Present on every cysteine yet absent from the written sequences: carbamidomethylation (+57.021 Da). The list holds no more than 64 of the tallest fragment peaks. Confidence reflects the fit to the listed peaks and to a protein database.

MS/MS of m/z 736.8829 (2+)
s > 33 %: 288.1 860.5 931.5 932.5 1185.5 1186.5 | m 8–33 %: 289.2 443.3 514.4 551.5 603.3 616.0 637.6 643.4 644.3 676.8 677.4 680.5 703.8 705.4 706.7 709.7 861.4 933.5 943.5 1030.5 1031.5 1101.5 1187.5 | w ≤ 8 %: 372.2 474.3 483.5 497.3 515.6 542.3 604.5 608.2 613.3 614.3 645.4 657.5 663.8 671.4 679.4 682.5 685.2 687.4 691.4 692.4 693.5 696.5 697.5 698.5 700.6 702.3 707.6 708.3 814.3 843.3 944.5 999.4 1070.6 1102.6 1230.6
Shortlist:
1. LEEAVAEKEADLR - 99%
Mods: none; Molecular formula: C62H105N17O24; Calculated mass: 1471.7518 Da; Matched intensity: 69%; Protein: C2 domain-containing protein (TCDM_11424, V5B4V3); Species: Trypanosoma cruzi
Fragment assignments: b11 = 1185.5, y2 = 288.1, y8 = 931.5, b11 13C = 1186.5, y8 13C = 932.5, y7 = 860.5, y11^2+ = 616.0, y5 = 603.3, y9 = 1030.5, y12^2+ = 680.5, y7 13C = 861.4, b4 = 443.3, y10 = 1101.5, y10^2+ = 551.5, a5 = 514.4, y9 13C = 1031.5, b9 = 999.4, y4 = 474.3, y10 13C = 1102.6, b3 = 372.2, b5 = 542.3, b6 = 613.3, y5 13C = 604.5, y7-NH3 = 843.3, y11 = 1230.6, b10 = 1070.6

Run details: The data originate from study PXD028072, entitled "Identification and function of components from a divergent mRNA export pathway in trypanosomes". The sample under study is from Trypanosoma cruzi Dm28c. Sample details: strain: Dm28c; genotype: wild type. The digesting enzyme was trypsin. The data come from LTQ Orbitrap XL ETD. Expect fragment mass errors of up to 0.5 m/z.